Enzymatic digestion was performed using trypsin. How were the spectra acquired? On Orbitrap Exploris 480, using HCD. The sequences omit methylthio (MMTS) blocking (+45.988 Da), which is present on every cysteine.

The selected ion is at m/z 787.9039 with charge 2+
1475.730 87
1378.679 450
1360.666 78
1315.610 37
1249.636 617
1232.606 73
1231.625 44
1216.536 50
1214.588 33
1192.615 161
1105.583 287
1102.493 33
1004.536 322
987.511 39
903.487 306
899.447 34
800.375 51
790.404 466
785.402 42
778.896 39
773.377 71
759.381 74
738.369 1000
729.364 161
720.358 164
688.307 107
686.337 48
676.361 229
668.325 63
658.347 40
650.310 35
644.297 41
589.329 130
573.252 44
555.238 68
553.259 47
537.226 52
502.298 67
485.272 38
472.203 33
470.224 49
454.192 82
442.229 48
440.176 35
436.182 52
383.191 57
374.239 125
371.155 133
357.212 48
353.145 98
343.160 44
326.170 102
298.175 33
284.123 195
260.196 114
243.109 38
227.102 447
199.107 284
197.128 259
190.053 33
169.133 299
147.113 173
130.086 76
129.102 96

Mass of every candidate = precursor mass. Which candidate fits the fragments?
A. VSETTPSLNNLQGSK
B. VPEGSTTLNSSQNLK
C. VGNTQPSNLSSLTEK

B, which is VPEGSTTLNSSQNLK. b and y ions matched in the spectrum: 3 for A, 22 for B and 3 for C.

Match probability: 0.99
Marked peaks: 738.369 y14++ | 1249.636 y12+ | 790.404 y7+ | 1378.679 y13+ | 227.102 PE internal | 1004.536 y9+ | 903.487 y8+ | 169.133 a2+ | 1105.583 y10+ | 199.107 PE-CO internal | 197.128 b2+ | 676.361 y6+ | 284.123 PEG internal | 147.113 y1+ | 1192.615 y11+ | 729.364 y14-H2O++ | 371.155 PEGS internal | 589.329 y5+ | 374.239 y3+ | 260.196 y2+ | 326.170 b3+ | 129.102 y1-H2O+ | 1475.730 y14+ | 1360.666 y13-H2O+ | 130.086 y1-NH3+ | 1232.606 y12-NH3+ | 773.377 y7-NH3+ | 502.298 y4+ | 383.191 b4+ | 470.224 b5+ | 357.212 y3-NH3+ | 442.229 a5+ | 553.259 b6-H2O+ | 1231.625 y12-H2O+ | 573.252 PEGSTT internal | 785.402 b8+ | 658.347 y6-H2O+ | 778.896 prec-H2O++ | 987.511 y9-NH3+ | 243.109 QN internal | 485.272 y4-NH3+ | 1315.610 b13+ | 899.447 b9+ | 472.203 PEGST internal | 298.175 a3+